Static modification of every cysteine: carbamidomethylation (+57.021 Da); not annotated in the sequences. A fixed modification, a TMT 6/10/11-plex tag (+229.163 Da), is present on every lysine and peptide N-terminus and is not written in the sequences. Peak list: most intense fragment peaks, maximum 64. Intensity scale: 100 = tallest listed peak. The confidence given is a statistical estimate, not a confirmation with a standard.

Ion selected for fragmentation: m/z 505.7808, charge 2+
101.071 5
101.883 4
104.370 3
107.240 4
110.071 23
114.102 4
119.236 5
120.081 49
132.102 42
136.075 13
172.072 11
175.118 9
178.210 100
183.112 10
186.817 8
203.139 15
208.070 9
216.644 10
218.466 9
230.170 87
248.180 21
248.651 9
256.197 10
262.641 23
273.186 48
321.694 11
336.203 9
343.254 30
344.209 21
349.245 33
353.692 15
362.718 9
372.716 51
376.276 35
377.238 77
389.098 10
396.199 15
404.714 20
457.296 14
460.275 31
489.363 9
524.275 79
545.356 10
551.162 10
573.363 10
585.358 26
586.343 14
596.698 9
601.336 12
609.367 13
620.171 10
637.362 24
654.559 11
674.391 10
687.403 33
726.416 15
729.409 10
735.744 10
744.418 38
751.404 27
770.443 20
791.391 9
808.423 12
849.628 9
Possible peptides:
* FM[Oxidation]LNGAL (confidence 99%)
Chemical formula: C43[13C]4H76N9[15N]O12S
Calculated monoisotopic mass: 1009.5469 Da
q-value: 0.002
Neutral mass: 1009.547 Da
Cleavage: one end was not made by the enzyme
Residues whose order the peaks leave open: none
Labelled peaks:
101.071 5 ?
101.883 4 ?
104.370 3 ?
107.240 4 ?
110.071 23 ?
114.102 4 ?
119.236 5 ?
120.081 49 immonium F
132.102 42 y1
136.075 13 ?
172.072 11 ?
175.118 9 ?
178.210 100 ?
183.112 10 ?
186.817 8 ?
203.139 15 y2
208.070 9 ?
216.644 10 ?
218.466 9 ?
230.170 87 cleaved tag
248.180 21 ?
248.651 9 ?
256.197 10 ?
262.641 23 ?
273.186 48 ?
321.694 11 ?
336.203 9 ?
343.254 30 ?
344.209 21 ?
349.245 33 a1
353.692 15 ?
362.718 9 ?
372.716 51 ?
376.276 35 ?
377.238 77 b1
389.098 10 ?
396.199 15 ?
404.714 20 ?
457.296 14 ?
460.275 31 b2-CH4SO
489.363 9 ?
524.275 79 b2
545.356 10 ?
551.162 10 ?
573.363 10 b3-CH4SO
585.358 26 ?
586.343 14 ?
596.698 9 ?
601.336 12 ?
609.367 13 a3
620.171 10 ?
637.362 24 b3
654.559 11 ?
674.391 10 ?
687.403 33 b4-CH4SO
726.416 15 ?
729.409 10 ?
735.744 10 ?
744.418 38 ?
751.404 27 b4
770.443 20 ?
791.391 9 b5-NH3
808.423 12 b5
849.628 9 ?

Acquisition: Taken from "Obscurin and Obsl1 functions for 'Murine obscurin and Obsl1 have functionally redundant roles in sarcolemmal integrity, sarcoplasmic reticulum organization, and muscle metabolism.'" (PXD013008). Sample from Mus musculus. Digestion: trypsin. Fragmentation was carried out by HCD, with LTQ Orbitrap Elite as the instrument.